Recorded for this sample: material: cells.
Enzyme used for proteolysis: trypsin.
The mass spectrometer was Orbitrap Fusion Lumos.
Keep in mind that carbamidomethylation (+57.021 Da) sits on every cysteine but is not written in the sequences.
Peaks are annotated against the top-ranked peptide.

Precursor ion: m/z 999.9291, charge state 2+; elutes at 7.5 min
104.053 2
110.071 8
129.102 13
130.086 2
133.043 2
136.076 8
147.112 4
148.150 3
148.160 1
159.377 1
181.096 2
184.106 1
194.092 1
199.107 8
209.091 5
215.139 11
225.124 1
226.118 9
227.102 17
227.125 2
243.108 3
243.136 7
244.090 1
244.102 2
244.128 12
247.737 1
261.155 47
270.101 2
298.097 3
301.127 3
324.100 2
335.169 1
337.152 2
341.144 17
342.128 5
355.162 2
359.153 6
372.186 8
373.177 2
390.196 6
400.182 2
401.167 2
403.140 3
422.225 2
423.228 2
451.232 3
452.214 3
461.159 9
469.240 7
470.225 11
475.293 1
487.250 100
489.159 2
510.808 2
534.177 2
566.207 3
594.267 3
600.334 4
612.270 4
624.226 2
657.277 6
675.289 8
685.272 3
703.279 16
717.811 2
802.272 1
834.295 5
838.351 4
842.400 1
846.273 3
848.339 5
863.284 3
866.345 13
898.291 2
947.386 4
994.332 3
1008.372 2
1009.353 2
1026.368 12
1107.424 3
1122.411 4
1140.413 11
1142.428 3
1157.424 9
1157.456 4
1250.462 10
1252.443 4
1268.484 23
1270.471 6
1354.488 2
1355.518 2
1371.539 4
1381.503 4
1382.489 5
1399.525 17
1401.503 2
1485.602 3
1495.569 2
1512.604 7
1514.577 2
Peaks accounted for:
mz,ion
147.112,y1+
261.155,y2+
390.196,y3+
487.250,y4+
600.334,y5+
243.136,b2+
703.279,b5+
866.345,b6+
1026.368,b7+
1140.413,b8+
1268.484,b9+
1399.525,b10+
1512.604,b11+
129.102,y1-H2O+
130.086,y1-NH3+
244.128,y2-NH3+
372.186,y3-H2O+
373.177,y3-NH3+
469.240,y4-H2O+
470.225,y4-NH3+
842.400,y7-NH3+
225.124,b2-H2O+
685.272,b5-H2O+
848.339,b6-H2O+
1008.372,b7-H2O+
1122.411,b8-H2O+
1250.462,b9-H2O+
1381.503,b10-H2O+
1382.489,b10-NH3+
1495.569,b11-NH3+
215.139,a2+
675.289,a5+
838.351,a6+
199.107,PE-CO internal
209.091,PE-H2O internal
227.102,PE internal
243.108,NQ internal
244.090,EN internal
270.101,CH-CO internal
298.097,CH internal
301.127,HY internal
324.100,YC internal
341.144,PEN internal
403.140,CNQ internal
461.159,YCH internal
534.177,CNQM internal
624.226,YCHY internal
104.053,imm(M)
110.071,imm(H)
133.043,imm(C(cam))
136.076,imm(Y)
What it could be:
#1 EIYCHYCNQMIPENK (confidence 0.99)
Formula: C85H127N23O27S3
Monoisotopic mass: 1997.8434 Da
Bonds covered: 11 of 14